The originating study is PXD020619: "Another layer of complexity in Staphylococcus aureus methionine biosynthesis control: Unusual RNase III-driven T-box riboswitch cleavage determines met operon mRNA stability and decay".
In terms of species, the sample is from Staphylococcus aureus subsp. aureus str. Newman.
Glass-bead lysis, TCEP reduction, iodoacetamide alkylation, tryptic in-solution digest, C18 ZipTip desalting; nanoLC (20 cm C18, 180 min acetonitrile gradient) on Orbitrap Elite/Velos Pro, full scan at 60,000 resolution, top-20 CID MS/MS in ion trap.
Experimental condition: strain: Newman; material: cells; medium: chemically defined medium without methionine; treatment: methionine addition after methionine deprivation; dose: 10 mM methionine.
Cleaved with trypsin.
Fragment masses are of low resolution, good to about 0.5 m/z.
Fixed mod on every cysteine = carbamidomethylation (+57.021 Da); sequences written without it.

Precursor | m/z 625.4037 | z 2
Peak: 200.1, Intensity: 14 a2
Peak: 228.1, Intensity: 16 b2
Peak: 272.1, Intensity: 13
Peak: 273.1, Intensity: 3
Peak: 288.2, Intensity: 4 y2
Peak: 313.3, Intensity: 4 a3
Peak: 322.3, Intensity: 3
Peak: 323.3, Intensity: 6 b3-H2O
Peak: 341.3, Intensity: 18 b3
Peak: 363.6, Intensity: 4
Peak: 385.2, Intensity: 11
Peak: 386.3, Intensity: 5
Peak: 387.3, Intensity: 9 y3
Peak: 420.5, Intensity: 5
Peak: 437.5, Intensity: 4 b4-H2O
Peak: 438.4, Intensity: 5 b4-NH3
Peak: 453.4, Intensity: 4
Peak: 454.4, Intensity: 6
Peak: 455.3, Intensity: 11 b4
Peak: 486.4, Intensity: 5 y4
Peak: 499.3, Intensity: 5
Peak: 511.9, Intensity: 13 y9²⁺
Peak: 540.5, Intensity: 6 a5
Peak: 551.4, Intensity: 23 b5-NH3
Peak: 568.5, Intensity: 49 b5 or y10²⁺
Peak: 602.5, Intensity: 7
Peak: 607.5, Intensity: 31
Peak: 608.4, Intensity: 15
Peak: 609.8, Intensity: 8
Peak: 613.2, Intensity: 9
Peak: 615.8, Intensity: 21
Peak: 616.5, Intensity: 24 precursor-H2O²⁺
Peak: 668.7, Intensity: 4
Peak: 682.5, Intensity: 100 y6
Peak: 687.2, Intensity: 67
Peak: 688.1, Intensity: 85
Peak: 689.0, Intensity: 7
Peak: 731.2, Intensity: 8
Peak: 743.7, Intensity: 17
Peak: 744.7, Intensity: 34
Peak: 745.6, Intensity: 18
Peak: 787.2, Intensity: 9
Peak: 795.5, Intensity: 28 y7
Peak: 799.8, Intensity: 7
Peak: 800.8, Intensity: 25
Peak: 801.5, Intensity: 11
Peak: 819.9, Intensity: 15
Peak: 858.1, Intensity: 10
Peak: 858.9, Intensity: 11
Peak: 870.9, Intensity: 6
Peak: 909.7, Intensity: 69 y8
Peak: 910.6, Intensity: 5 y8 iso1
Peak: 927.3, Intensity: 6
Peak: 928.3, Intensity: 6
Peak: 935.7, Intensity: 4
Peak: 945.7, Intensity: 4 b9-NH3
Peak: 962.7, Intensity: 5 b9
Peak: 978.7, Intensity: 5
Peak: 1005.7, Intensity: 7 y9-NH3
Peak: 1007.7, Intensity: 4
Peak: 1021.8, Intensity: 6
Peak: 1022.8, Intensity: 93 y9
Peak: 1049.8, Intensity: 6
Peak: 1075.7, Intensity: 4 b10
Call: NILNLPVVVIR [99%]
Modifications: none; Elemental formula: C58H104N16O14; Calculated mass: 1248.7918 Da; Mass error: +0.8 ppm; Intensity explained: 50%; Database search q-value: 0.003; Organism: Staphylococcus aureus; Order not shown by the fragments: N1-I2, P6-V7